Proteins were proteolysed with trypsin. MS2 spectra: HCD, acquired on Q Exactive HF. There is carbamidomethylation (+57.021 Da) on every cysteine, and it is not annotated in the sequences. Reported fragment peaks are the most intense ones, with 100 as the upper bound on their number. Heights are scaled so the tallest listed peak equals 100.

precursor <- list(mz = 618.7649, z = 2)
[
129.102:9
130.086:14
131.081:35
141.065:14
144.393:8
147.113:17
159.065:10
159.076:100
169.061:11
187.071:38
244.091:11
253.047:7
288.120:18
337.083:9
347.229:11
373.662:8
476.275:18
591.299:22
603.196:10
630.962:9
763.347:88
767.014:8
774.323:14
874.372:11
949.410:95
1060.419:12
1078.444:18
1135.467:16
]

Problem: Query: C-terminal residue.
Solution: Lysine (K).

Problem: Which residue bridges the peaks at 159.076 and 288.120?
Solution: A residue mass of 129.043, that of glutamate (E), matches the observed gap of 129.044.

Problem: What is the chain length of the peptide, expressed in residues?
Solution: Its length is 12 residues.

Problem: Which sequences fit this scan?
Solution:
1. TGEGEGDDESIK: 99%

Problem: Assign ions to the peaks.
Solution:
129.102,y1-H2O
130.086,y1-NH3
131.081,a2
141.065,b2-H2O
147.113,y1
159.076,b2
169.061,internal GE-H2O
187.071,internal GE
244.091,internal GEG
288.120,b3
347.229,y3
373.662,y7-NH3++
476.275,y4
591.299,y5
763.347,y7
874.372,y8-H2O
949.410,y9
1078.444,y10
1135.467,y11

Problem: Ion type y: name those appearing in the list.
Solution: y1, y3, y4, y5, y7, y9, y10 and y11.